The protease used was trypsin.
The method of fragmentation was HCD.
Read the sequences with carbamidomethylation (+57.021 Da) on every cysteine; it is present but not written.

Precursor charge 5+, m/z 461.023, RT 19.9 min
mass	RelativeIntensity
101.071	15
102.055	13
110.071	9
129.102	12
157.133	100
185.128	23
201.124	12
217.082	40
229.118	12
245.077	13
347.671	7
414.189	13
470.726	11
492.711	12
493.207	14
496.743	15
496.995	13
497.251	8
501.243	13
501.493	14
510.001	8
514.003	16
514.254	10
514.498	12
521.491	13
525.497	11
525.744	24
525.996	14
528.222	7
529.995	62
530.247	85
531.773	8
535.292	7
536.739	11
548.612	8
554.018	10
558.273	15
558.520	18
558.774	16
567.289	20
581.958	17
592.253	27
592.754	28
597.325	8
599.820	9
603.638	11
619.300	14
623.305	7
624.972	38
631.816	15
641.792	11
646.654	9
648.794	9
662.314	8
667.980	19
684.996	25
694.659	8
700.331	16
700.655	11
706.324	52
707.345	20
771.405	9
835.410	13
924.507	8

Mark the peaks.
707.345: y5 | 835.410: y6 | 531.773: y8 2+ | 567.289: y9 2+ | 631.816: y10 2+ | 700.331: y11 2+ | 581.958: y14 3+ | 624.972: y15 3+ | 667.980: y16 3+ | 706.324: y17 3+ | 185.128: b2 | 129.102: y1-H2O | 771.405: y6-CH4SO | 535.292: y9-CH4SO 2+ | 558.774: y9-NH3 2+ | 623.305: y10-NH3 2+ | 157.133: a2 | 101.071: immonium Q | 102.055: immonium E | 110.071: immonium H

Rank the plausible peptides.
ALDEETRSHEAQVQEM(ox)RQK 0.99

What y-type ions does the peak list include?
y5, y6, y8, y9, y10, y11, y14, y15, y16 and y17.